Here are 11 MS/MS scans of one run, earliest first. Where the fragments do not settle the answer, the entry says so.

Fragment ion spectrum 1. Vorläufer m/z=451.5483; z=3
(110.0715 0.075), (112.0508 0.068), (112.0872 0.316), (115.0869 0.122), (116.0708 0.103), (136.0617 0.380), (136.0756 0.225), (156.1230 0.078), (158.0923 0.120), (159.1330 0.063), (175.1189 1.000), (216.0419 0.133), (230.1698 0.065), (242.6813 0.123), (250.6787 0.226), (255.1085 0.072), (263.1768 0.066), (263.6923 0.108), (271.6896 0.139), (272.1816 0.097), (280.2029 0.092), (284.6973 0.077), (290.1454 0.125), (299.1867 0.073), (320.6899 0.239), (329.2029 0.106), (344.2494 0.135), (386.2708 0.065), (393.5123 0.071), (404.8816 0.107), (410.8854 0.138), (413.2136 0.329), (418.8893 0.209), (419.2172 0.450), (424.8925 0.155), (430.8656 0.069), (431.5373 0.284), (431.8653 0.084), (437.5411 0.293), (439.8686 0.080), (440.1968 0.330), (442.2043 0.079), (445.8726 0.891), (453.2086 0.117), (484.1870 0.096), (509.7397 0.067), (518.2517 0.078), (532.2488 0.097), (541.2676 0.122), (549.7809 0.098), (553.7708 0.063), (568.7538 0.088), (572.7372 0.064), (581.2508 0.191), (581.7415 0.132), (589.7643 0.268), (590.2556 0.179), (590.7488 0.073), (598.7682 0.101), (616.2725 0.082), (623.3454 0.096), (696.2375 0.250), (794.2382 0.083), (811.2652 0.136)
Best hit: [TMT6plex]-RRDY[Phospho]YDR
Match confidence: 0.85
Not ruled out: [TMT6plex]-RRDYY[Phospho]DR - 0.15
Localization is not certain.
Mods: a TMT 6/10/11-plex tag on the N-terminus and phosphorylation on Y4
Monoisotopic mass: 1351.6237 Da
Protein: Transformer-2 protein homolog beta (TRA2B, P62995)
Protein positions: 218-224
Peaks accounted for, assuming the first:
175.1189  y_1
290.1454  y_2
453.2086  y_3
696.2375  y_4
811.2652  y_5
484.1870  y_6 2+
386.2708  b_1
271.6896  b_2 2+
329.2029  b_3 2+
532.2488  b_5 2+
589.7643  b_6 2+
158.0923  y_1-NH3
794.2382  y_5-NH3
263.1768  b_2-NH3 2+
320.6899  b_3-NH3 2+
442.2043  b_4-NH3 2+
581.2508  b_6-NH3 2+
418.8893  precursor-H3PO4 3+
445.8726  precursor-NH3 3+
112.0872  imm. R-NH3
136.0756  imm. Y
216.0419  imm. Y(ph)
230.1698  whole tag

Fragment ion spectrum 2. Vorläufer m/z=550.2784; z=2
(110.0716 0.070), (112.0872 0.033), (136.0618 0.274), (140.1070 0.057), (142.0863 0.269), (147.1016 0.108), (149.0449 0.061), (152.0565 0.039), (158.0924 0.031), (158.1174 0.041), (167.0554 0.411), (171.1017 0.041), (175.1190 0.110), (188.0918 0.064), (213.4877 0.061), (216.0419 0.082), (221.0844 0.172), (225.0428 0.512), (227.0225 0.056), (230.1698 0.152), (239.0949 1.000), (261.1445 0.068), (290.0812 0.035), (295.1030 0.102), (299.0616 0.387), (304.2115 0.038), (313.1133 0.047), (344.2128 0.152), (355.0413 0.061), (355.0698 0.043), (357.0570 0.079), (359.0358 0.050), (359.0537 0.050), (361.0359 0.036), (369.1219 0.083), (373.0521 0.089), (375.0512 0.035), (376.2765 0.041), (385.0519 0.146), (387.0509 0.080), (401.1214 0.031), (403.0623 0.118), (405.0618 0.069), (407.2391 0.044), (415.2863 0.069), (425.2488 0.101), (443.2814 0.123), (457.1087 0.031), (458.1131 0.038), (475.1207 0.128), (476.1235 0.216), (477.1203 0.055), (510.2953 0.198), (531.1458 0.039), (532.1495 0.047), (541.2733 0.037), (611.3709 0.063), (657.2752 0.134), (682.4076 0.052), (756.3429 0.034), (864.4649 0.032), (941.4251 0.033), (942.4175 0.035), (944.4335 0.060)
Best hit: [TMT6plex]-NVPAAY[Phospho]R
Match confidence: 0.90
Mods: a TMT 6/10/11-plex tag on the N-terminus and phosphorylation on Y6
Monoisotopic mass: 1098.5426 Da
Protein: Cation-dependent mannose-6-phosphate receptor (M6PR, P20645)
Protein positions: 250-256
Peaks accounted for:
175.1190  y_1
657.2752  y_5
756.3429  y_6
344.2128  b_1
443.2814  b_2
611.3709  b_4
682.4076  b_5
158.0924  y_1-NH3
401.1214  y_2-NH3
415.2863  a_2
541.2733  precursor-H2O 2+
112.0872  imm. R-NH3
216.0419  imm. Y(ph)
230.1698  whole tag

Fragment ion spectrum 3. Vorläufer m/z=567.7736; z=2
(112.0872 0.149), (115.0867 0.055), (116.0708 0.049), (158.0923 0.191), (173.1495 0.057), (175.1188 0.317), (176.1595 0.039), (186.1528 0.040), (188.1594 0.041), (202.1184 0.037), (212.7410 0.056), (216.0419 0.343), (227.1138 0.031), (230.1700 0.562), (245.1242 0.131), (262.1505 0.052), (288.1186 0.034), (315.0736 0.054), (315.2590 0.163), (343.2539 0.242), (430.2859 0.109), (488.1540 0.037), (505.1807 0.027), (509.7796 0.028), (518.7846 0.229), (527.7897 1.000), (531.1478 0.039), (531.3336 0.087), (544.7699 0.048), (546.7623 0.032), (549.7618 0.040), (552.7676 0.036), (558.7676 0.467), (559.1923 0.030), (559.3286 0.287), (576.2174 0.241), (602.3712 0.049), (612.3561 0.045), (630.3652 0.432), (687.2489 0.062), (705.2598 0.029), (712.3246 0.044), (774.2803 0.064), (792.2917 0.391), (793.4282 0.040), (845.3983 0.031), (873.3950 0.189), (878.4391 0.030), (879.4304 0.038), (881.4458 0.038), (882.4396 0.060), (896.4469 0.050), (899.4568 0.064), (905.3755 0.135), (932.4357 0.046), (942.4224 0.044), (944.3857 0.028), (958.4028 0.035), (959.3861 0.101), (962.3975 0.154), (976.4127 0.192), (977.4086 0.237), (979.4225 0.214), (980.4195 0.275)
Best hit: [TMT6plex]-LSEAY[Phospho]SR
Match confidence: 0.99
Mods: a TMT 6/10/11-plex tag on the N-terminus and phosphorylation on Y5
Monoisotopic mass: 1133.5321 Da
Protein: Breast cancer anti-estrogen resistance protein 3 (BCAR3, O75815)
Protein positions: 208-214
Peaks accounted for:
175.1188  y_1
262.1505  y_2
505.1807  y_3
576.2174  y_4
705.2598  y_5
792.2917  y_6
343.2539  b_1
430.2859  b_2
559.3286  b_3
630.3652  b_4
873.3950  b_5
158.0923  y_1-NH3
245.1242  y_2-NH3
488.1540  y_3-NH3
559.1923  y_4-NH3
687.2489  y_5-H2O
774.2803  y_6-H2O
612.3561  b_4-H2O
942.4224  b_6-H2O
315.2590  a_1
531.3336  a_3
602.3712  a_4
845.3983  a_5
518.7846  precursor-H3PO4 2+
558.7676  precursor-H2O 2+
288.1186  internal-SEA
315.0736  internal-AY[Phospho]
531.1478  internal-SEAY[Phospho]
112.0872  imm. R-NH3
216.0419  imm. Y(ph)
230.1700  whole tag

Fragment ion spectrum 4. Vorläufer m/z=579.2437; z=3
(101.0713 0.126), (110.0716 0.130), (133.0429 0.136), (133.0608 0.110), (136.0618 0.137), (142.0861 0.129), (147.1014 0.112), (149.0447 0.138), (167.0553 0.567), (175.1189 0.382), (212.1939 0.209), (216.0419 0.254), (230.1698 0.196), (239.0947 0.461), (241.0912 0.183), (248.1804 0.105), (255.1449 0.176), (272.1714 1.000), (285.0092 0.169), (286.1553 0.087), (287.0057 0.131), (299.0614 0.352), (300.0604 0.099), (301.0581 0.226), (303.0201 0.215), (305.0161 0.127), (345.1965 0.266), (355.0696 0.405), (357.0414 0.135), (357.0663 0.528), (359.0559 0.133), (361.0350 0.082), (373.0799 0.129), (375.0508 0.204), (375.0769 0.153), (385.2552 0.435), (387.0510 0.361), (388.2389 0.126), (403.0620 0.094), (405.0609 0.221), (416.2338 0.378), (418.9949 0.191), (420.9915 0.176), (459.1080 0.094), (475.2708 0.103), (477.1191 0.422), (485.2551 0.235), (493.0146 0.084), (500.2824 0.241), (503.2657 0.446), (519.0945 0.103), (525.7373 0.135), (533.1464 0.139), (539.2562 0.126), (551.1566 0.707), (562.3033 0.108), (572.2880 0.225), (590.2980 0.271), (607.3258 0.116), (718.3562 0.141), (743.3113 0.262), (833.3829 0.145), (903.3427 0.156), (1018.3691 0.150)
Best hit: [TMT6plex]-DASSQDC[Carbamidomethyl]Y[Phospho]DIPR
Match confidence: 0.99
Mods: a TMT 6/10/11-plex tag on the N-terminus, carbamidomethylation on C7 and phosphorylation on Y8
Monoisotopic mass: 1734.7123 Da
Protein: GRB2-associated-binding protein 1 (GAB1, Q13480)
Protein positions: 399-410
Peaks accounted for:
175.1189  y_1
272.1714  y_2
385.2552  y_3
500.2824  y_4
743.3113  y_5
903.3427  y_6
1018.3691  y_7
345.1965  b_1
416.2338  b_2
503.2657  b_3
590.2980  b_4
718.3562  b_5
833.3829  b_6
255.1449  y_2-NH3
485.2551  b_3-H2O
572.2880  b_4-H2O
388.2389  a_2
475.2708  a_3
562.3033  a_4
519.0945  internal-DC[Carbamidomethyl]Y[Phospho]
101.0713  imm. Q
133.0429  imm. C(cam)
216.0419  imm. Y(ph)
230.1698  whole tag

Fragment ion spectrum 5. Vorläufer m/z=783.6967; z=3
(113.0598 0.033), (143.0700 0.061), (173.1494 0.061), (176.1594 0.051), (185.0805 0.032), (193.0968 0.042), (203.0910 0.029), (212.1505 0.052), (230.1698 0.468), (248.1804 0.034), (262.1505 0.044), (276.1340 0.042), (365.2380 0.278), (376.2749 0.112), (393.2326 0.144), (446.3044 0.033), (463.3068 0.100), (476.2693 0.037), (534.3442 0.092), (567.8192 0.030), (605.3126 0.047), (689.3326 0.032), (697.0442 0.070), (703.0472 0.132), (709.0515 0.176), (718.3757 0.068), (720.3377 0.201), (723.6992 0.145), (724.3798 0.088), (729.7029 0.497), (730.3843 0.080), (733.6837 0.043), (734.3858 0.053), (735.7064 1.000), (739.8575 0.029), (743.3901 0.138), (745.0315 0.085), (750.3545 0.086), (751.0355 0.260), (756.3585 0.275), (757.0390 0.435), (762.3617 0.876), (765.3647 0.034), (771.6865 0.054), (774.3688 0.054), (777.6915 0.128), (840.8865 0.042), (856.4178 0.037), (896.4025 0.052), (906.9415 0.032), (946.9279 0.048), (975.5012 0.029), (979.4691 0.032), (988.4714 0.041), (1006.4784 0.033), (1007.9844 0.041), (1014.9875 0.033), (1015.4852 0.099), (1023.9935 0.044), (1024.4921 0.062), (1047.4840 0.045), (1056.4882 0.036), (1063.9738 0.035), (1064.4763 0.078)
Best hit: [TMT6plex]-YM[Oxidation]EDSTY[Phospho]Y[Phospho]K[TMT6plex]ASK[TMT6plex]
Match confidence: 0.65
Not ruled out: [TMT6plex]-YM[Oxidation]EDST[Phospho]YY[Phospho]K[TMT6plex]ASK[TMT6plex] - 0.15; [TMT6plex]-YM[Oxidation]EDS[Phospho]TYY[Phospho]K[TMT6plex]ASK[TMT6plex] - 0.10
Localization is not certain.
Protein: Focal adhesion kinase 1 (PTK2, Q05397)
Protein positions: 570-581
Peaks accounted for, assuming the first:
376.2749  y_1
463.3068  y_2
534.3442  y_3
446.3044  y_4 2+
567.8192  y_5 2+
689.3326  y_6 2+
739.8575  y_7 2+
840.8865  y_9 2+
393.2326  b_1
774.3688  y_8-H2O 2+
896.4025  y_10-H2O 2+
476.2693  b_2-CH4SO
605.3126  b_3-CH4SO
720.3377  b_4-CH4SO
365.2380  a_1
751.0355  precursor-H3PO4 3+
762.3617  precursor-CH4SO 3+
777.6915  precursor-H2O 3+
230.1698  whole tag

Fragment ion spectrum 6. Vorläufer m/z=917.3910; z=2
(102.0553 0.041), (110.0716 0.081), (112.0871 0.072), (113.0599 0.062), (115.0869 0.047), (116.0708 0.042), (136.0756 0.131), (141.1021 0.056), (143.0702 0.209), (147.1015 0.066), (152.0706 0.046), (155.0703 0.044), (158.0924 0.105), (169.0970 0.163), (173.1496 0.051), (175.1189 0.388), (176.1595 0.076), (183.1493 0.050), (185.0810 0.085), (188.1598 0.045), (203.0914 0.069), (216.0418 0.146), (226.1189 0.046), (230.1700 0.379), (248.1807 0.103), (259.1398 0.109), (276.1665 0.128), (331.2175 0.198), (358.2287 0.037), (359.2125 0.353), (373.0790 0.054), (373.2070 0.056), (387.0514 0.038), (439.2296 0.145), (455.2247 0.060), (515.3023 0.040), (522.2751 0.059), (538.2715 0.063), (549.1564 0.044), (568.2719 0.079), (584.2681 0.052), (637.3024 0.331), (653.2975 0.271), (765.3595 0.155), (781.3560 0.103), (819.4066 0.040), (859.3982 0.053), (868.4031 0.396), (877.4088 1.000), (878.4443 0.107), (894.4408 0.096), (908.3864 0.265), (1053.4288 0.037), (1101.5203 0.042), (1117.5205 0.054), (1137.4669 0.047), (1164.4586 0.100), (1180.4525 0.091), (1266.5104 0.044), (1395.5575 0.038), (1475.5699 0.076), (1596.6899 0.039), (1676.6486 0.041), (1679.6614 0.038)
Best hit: [TMT6plex]-EDYTRY[Phospho]NQLS[Phospho]R
Match confidence: 0.85
Not ruled out: [TMT6plex]-EYDTRY[Phospho]NQLS[Phospho]R - 0.10
The order of two neighbouring residues is in doubt.
Mods: a TMT 6/10/11-plex tag on the N-terminus, phosphorylation on Y6 and phosphorylation on S10
Monoisotopic mass: 1832.7698 Da
Protein: U3 small nucleolar ribonucleoprotein protein IMP3 (IMP3, Q9NV31)
Protein positions: 43-53
Peaks accounted for, assuming the first:
175.1189  y_1
1475.5699  y_10
359.2125  b_1
637.3024  b_3
158.0924  y_1-NH3
1180.4525  y_8-NH3
331.2175  a_1
868.4031  precursor-H3PO4 2+
908.3864  precursor-H2O 2+
102.0553  imm. E
112.0871  imm. R-NH3
136.0756  imm. Y
216.0418  imm. Y(ph)
230.1700  whole tag

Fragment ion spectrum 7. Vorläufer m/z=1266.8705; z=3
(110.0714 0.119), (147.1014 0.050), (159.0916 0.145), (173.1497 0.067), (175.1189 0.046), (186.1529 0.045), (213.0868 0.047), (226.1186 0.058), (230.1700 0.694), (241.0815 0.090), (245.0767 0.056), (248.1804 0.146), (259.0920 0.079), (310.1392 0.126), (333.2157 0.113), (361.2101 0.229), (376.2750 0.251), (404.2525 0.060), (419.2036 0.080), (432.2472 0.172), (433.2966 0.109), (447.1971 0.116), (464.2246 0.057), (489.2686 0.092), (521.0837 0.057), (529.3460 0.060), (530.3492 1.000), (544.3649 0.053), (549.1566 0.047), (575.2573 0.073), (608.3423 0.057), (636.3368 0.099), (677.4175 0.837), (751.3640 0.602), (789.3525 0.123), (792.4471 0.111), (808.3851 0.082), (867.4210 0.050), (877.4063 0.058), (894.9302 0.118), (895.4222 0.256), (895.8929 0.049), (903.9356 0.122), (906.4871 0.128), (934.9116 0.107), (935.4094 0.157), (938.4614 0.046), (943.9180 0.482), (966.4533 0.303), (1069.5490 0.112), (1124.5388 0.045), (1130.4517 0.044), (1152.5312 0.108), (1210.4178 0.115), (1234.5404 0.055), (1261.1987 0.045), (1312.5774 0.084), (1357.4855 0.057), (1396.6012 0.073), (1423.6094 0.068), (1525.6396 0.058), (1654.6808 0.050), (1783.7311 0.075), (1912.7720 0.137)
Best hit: [TMT6plex]-MAGFDGSAWDEEEEEPPDHQY[Phospho]YNDFPGK[TMT6plex]
Match confidence: 0.95
Mods: a TMT 6/10/11-plex tag on the N-terminus, phosphorylation on Y21 and a TMT 6/10/11-plex tag on K28
Monoisotopic mass: 3797.5911 Da
Protein: SHC-transforming protein 1 (SHC1, P29353)
Protein positions: 329-356
Peaks accounted for:
376.2750  y_1
433.2966  y_2
530.3492  y_3
677.4175  y_4
792.4471  y_5
906.4871  y_6
1069.5490  y_7
1312.5774  y_8
789.3525  y_10 2+
943.9180  y_13 2+
361.2101  b_1
432.2472  b_2
489.2686  b_3
636.3368  b_4
751.3640  b_5
808.3851  b_6
895.4222  b_7
966.4533  b_8
1152.5312  b_9
1396.6012  b_11
1525.6396  b_12
1654.6808  b_13
1783.7311  b_14
1912.7720  b_15
1423.6094  y_9-NH3
934.9116  y_13-H2O 2+
935.4094  y_13-NH3 2+
877.4063  b_7-H2O
333.2157  a_1
404.2525  a_2
608.3423  a_4
867.4210  a_7
938.4614  a_8
1124.5388  a_9
1261.1987  precursor-NH3 3+
213.0868  internal-PD
241.0815  internal-EE-H2O
245.0767  internal-DE
259.0920  internal-EE
310.1392  internal-PPD
447.1971  internal-PPDH
575.2573  internal-PPDHQ
110.0714  imm. H
159.0916  imm. W
230.1700  whole tag

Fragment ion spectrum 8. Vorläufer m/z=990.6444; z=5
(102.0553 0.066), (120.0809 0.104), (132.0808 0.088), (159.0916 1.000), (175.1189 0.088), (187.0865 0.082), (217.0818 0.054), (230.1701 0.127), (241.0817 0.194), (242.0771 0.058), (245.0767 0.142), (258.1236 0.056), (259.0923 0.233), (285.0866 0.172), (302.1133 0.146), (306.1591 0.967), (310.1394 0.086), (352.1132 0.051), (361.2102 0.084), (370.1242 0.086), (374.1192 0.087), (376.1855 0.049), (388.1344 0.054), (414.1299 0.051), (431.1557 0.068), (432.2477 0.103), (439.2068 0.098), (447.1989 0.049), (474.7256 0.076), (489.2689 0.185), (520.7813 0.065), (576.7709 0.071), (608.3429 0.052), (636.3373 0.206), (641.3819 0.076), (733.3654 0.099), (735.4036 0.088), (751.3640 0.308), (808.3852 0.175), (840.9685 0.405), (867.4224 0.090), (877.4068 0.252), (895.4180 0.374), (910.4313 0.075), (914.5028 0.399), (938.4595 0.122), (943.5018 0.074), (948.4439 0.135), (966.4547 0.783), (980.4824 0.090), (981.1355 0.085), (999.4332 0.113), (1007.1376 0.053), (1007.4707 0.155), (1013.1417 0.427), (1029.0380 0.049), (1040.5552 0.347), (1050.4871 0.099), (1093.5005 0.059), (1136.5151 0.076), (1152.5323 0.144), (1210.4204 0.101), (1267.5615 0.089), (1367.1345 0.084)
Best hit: [TMT6plex]-MAGFDGSAWDEEEEEPPDHQYY[Phospho]NDFPGK[TMT6plex]EPPLGGVVDMR
Match confidence: 0.55
Not ruled out: [TMT6plex]-MAGFDGSAWDEEEEEPPDHQY[Phospho]YNDFPGK[TMT6plex]EPPLGGVVDMR - 0.45
Localization is not certain.
Protein: SHC-transforming protein 1 (SHC1, P29353)
Protein positions: 329-367
Peaks accounted for, assuming the first:
175.1189  y_1
306.1591  y_2
733.3654  y_7
943.5018  y_9
1040.5552  y_10
520.7813  y_10 2+
840.9685  y_14 2+
914.5028  y_15 2+
1029.0380  y_17 2+
948.4439  y_22 3+
1013.1417  y_24 3+
361.2102  b_1
432.2477  b_2
489.2689  b_3
636.3373  b_4
751.3640  b_5
808.3852  b_6
895.4180  b_7
966.4547  b_8
1152.5323  b_9
1267.5615  b_10
877.4068  b_7-H2O
608.3429  a_4
867.4224  a_7
938.4595  a_8
217.0818  internal-DE-CO
241.0817  internal-EE-H2O
245.0767  internal-DE
258.1236  internal-AW
259.0923  internal-EE
302.1133  internal-WD
310.1394  internal-PPD
370.1242  internal-EEE-H2O
374.1192  internal-DEE
388.1344  internal-EEE
431.1557  internal-WDE
447.1989  internal-PPDH
641.3819  internal-PGK[TMT6plex]E
102.0553  imm. E
120.0809  imm. F
159.0916  imm. W
230.1701  whole tag

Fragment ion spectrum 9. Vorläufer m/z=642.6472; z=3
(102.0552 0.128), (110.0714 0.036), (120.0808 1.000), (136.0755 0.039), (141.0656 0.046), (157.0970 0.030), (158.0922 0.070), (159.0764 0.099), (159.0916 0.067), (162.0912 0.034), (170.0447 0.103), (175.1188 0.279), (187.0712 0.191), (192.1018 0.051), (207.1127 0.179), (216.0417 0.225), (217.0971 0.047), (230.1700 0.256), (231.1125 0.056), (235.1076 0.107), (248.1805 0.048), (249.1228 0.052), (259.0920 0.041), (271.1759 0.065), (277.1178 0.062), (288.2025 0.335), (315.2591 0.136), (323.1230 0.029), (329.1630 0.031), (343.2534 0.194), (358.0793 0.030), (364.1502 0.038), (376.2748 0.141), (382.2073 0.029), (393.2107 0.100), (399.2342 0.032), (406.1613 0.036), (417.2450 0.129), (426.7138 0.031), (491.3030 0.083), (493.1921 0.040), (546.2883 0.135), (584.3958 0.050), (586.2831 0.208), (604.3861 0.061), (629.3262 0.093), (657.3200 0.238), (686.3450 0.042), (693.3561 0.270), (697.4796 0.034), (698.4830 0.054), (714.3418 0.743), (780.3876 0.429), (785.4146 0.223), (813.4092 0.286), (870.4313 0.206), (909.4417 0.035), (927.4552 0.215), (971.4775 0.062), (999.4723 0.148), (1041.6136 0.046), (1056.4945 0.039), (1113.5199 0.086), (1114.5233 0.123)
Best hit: [TMT6plex]-IY[Phospho]AGVGEFSFEEIR
Match confidence: 0.99
Mods: a TMT 6/10/11-plex tag on the N-terminus and phosphorylation on Y2
Monoisotopic mass: 1924.9175 Da
Protein: Mitotic checkpoint serine/threonine-protein kinase BUB1 beta (BUB1B, O60566)
Protein positions: 403-416
Peaks accounted for:
175.1188  y_1
288.2025  y_2
417.2450  y_3
546.2883  y_4
693.3561  y_5
780.3876  y_6
927.4552  y_7
1056.4945  y_8
1113.5199  y_9
343.2534  b_1
586.2831  b_2
657.3200  b_3
714.3418  b_4
813.4092  b_5
870.4313  b_6
999.4723  b_7
158.0922  y_1-NH3
271.1759  y_2-NH3
399.2342  y_3-H2O
909.4417  y_7-H2O
315.2591  a_1
629.3262  a_3
686.3450  a_4
785.4146  a_5
971.4775  a_7
157.0970  internal-GV
159.0764  internal-GE-CO
187.0712  internal-GE
207.1127  internal-FS-CO
217.0971  internal-FS-H2O
235.1076  internal-FS
249.1228  internal-EF-CO
259.0920  internal-EE
277.1178  internal-EF
364.1502  internal-EFS
406.1613  internal-FEE
493.1921  internal-SFEE
102.0552  imm. E
120.0808  imm. F
136.0755  imm. Y
216.0417  imm. Y(ph)
230.1700  whole tag

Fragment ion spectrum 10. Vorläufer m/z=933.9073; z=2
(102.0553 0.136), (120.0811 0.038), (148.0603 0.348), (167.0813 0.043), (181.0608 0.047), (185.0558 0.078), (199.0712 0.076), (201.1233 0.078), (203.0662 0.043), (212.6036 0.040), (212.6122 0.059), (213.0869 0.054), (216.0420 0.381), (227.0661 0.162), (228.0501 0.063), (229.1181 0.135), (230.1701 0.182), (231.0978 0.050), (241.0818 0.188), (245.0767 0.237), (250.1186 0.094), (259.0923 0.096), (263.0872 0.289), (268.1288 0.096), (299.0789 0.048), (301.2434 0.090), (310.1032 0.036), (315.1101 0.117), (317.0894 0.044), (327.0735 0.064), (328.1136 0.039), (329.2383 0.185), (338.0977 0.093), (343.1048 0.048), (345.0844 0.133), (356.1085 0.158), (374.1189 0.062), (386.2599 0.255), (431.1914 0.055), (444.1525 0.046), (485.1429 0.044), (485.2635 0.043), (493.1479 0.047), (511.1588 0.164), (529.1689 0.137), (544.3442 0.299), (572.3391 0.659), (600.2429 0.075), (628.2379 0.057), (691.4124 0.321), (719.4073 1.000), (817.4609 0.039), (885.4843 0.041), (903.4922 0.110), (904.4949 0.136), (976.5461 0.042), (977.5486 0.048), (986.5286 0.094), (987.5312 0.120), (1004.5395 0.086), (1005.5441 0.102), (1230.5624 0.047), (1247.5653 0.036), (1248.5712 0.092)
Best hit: [TMT6plex]-VGWFPSTY[Phospho]VEEDE
Match confidence: 0.99
Mods: a TMT 6/10/11-plex tag on the N-terminus and phosphorylation on Y8
Monoisotopic mass: 1865.7964 Da
Protein: Guanine nucleotide exchange factor VAV3 (VAV3, Q9UKW4)
Protein positions: 835-847
Peaks accounted for:
148.0603  y_1
263.0872  y_2
329.2383  b_1
386.2599  b_2
572.3391  b_3
719.4073  b_4
903.4922  b_6
1004.5395  b_7
1247.5653  b_8
245.0767  y_2-H2O
374.1189  y_3-H2O
885.4843  b_6-H2O
986.5286  b_7-H2O
301.2434  a_1
544.3442  a_3
691.4124  a_4
976.5461  a_7
201.1233  internal-VE-CO
229.1181  internal-VE
231.0978  internal-EE-CO
241.0818  internal-EE-H2O
259.0923  internal-EE
315.1101  internal-Y[Phospho]V-CO
317.0894  internal-TY[Phospho]-CO
327.0735  internal-TY[Phospho]-H2O
343.1048  internal-Y[Phospho]V
345.0844  internal-TY[Phospho]
444.1525  internal-TY[Phospho]V
529.1689  internal-PSTY[Phospho]
628.2379  internal-PSTY[Phospho]V
102.0553  imm. E
120.0811  imm. F
216.0420  imm. Y(ph)
230.1701  whole tag
977.5486  a_7 isotope
1005.5441  b_7 isotope

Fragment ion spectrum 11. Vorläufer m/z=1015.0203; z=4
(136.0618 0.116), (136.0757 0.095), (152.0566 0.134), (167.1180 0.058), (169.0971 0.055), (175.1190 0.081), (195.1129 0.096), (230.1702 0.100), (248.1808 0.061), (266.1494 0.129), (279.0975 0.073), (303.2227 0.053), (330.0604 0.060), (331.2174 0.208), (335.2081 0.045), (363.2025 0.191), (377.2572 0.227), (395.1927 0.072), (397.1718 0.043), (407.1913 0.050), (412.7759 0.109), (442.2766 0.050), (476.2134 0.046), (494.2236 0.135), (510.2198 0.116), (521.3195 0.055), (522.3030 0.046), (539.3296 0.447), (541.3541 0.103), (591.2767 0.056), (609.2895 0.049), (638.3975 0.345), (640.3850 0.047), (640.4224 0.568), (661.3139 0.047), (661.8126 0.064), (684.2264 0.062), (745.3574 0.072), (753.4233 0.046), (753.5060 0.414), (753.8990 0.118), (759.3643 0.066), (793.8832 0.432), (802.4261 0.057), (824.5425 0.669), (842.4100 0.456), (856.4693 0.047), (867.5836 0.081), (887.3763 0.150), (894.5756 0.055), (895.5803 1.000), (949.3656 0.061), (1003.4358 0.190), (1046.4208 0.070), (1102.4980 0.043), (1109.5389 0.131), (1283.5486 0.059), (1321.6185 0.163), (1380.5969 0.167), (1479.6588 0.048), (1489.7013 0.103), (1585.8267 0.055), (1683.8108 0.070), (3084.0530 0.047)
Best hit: [TMT6plex]-TPLVLAAPPPDSPPAEDVYDVPPPAPDLY[Phospho]DVPPGLR
Match confidence: 0.90
Mods: a TMT 6/10/11-plex tag on the N-terminus and phosphorylation on Y29
Monoisotopic mass: 4056.0376 Da
Protein: Breast cancer anti-estrogen resistance protein 1 (BCAR1, P56945)
Protein positions: 344-379
Peaks accounted for:
175.1190  y_1
442.2766  y_4
539.3296  y_5
638.3975  y_6
753.4233  y_7
1109.5389  y_9
1321.6185  y_11
661.3139  y_11 2+
1489.7013  y_13
745.3574  y_13 2+
793.8832  y_14 2+
1683.8108  y_15
842.4100  y_15 2+
331.2174  b_1
541.3541  b_3
640.4224  b_4
753.5060  b_5
824.5425  b_6
895.5803  b_7
522.3030  y_5-NH3
303.2227  a_1
867.5836  a_7
167.1180  internal-PP-CO
169.0971  internal-AP
195.1129  internal-PP
266.1494  internal-APP
279.0975  internal-YD
363.2025  internal-APPP
395.1927  internal-PPAE
397.1718  internal-PPDS
407.1913  internal-PPPD
494.2236  internal-PPPDS
510.2198  internal-PPAED
591.2767  internal-PPPDSP
609.2895  internal-PPAEDV
684.2264  internal-PDLY[Phospho]D
136.0757  imm. Y
230.1702  whole tag
661.8126  y_11 2+ isotope

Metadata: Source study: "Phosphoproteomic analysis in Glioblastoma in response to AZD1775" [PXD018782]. This one is from Homo sapiens. Sample details: strain: patient-derived xenograft line GBM84; material: glioblastoma xenograft tumour tissue; health: glioblastoma; method: TMT10plex labelling. Protein cleavage by trypsin. Fragmentation by HCD.